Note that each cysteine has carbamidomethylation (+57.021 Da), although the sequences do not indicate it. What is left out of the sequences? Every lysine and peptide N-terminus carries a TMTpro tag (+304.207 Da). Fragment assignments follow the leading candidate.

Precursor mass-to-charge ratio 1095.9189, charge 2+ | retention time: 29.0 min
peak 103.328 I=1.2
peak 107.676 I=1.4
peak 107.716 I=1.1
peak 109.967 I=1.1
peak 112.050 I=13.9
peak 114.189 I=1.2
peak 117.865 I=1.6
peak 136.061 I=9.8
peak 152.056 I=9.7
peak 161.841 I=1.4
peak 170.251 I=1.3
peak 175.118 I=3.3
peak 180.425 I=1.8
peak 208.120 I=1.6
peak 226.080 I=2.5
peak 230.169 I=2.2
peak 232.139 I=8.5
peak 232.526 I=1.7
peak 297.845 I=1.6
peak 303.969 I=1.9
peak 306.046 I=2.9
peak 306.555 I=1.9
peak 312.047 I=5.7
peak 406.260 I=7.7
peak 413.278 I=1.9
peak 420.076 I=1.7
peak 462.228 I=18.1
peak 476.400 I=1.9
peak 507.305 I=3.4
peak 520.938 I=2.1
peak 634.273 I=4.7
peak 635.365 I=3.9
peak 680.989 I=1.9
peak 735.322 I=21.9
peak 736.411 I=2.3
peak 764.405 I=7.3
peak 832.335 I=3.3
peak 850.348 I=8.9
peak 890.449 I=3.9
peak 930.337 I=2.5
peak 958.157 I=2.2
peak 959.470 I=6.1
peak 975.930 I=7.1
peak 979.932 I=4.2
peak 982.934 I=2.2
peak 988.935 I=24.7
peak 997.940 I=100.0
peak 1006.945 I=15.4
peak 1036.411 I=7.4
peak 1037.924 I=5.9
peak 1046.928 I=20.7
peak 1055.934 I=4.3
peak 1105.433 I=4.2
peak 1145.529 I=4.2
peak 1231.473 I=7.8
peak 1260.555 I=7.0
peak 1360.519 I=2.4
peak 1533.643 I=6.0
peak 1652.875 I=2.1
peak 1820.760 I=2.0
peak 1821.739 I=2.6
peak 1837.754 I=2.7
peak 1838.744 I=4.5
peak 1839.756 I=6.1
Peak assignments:
y7+ 735.322
parent-H3PO4++ 1046.928
y4+ 462.228
y8+ 850.348
y2+ 232.139
b1+ 406.260
y10+ 1036.411
b4+ 764.405
y6+ 634.273
y11-H3PO4+ 1105.433
b3+ 635.365
b6-H3PO4+ 890.449
b2+ 507.305
y8-H2O+ 832.335
y1+ 175.118
a4+ 736.411
Sequences that fit:
#1 TTQEGS(+79.97)S(+79.97)ADDTGDTEGR - secure, 98%
Modified residues: phosphorylation on S6 and phosphorylation on S7; Molecular formula: C72[13C]7H130N22[15N]2O44P2; Error: -4.2 ppm; Matched intensity: 30%; Neutral mass: 2189.823 Da; Residues the ladder does not order: G5-S7, A8-D9, G12-D13, T14-E15

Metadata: Sample details: fraction: 1. Proteolysis: trypsin. Acquired with HCD fragmentation.